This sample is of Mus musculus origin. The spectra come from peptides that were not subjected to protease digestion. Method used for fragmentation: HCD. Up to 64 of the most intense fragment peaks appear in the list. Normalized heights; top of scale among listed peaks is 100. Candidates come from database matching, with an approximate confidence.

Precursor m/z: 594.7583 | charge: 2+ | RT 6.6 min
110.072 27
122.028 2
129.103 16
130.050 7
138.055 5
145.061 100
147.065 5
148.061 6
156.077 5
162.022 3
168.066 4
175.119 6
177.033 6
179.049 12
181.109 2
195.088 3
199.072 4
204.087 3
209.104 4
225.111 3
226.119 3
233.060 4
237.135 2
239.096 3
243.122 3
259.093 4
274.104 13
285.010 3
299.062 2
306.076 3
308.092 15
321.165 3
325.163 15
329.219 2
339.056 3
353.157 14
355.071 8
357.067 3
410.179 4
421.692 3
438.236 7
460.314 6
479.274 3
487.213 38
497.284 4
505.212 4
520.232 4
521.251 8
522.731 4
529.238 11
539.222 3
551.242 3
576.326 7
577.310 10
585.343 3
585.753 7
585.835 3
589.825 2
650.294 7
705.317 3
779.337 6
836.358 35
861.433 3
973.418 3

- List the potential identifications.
  #1 SGAHGEEGSARM - near certain, 99%

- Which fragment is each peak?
  Imm-H = 110.072; b2 = 145.061; int(AH-CO) = 181.109; int(HG) = 195.088; int(AH) = 209.104; int(EE) = 259.093; int(EGS) = 274.104; a4 = 325.163; b4 = 353.157; b5 = 410.179; y9 2+ = 487.213; b11 2+ = 520.232; y5 = 521.251; y10 2+ = 522.731; b6 = 539.222; y11 2+ = 551.242; parent-H2O 2+ = 585.753; y6 = 650.294; y7 = 779.337; y8 = 836.358; y9 = 973.418